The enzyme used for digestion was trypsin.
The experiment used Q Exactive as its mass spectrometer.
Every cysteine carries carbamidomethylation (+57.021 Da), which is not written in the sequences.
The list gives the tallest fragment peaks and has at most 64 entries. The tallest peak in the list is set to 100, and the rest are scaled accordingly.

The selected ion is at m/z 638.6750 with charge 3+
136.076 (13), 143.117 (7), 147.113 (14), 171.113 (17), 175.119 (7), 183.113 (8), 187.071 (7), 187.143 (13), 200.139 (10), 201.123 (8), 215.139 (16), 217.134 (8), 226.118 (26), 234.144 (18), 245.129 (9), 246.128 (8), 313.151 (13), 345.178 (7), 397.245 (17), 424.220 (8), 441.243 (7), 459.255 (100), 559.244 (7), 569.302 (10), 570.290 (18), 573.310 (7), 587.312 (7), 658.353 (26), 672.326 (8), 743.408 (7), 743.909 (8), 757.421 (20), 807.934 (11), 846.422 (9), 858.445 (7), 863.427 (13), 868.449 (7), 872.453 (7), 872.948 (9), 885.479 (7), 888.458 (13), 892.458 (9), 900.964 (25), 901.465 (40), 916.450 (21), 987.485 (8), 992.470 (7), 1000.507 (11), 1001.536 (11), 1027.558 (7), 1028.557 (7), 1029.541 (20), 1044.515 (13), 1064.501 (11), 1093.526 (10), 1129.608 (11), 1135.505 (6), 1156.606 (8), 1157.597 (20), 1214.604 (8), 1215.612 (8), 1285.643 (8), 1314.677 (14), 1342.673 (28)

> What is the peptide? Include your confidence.
LGEESRPFLQVAQPQSK
Reliability: almost certain

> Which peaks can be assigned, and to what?
143.12 = a2 | 147.11 = y1 | 171.11 = b2 | 187.07 = internal-GE | 217.13 = internal-PF-CO | 226.12 = internal-QP | 234.14 = y2 | 245.13 = internal-PF | 313.15 = internal-PQS | 345.18 = y3-NH3 | 441.24 = y4-H2O | 459.26 = y4 | 569.30 = y5-H2O | 570.29 = y5-NH3 | 573.31 = y10²⁺ | 587.31 = y5 | 658.35 = y6 | 672.33 = b6 | 743.41 = y13²⁺ | 743.91 = y13²⁺ M+1 | 757.42 = y7 | 807.93 = y14²⁺ | 868.45 = y8-NH3 | 872.45 = y15²⁺ | 872.95 = y15²⁺ M+1 | 885.48 = y8 | 888.46 = a8 | 892.46 = y16-NH3²⁺ | 900.96 = y16²⁺ | 901.47 = y16²⁺ M+1 | 916.45 = b8 | 1001.54 = a9 | 1029.54 = b9 | 1157.60 = b10

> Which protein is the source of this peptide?
SLC16A14 (MEDL_10389, A0A8S3QJI9), residues 222 to 238.

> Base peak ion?
m/z 459.255 is due to y4, that is, the last 4 residues (PQSK), charge 1+.

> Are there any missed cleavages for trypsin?
None present.

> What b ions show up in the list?
b2, b6, b8, b9 and b10.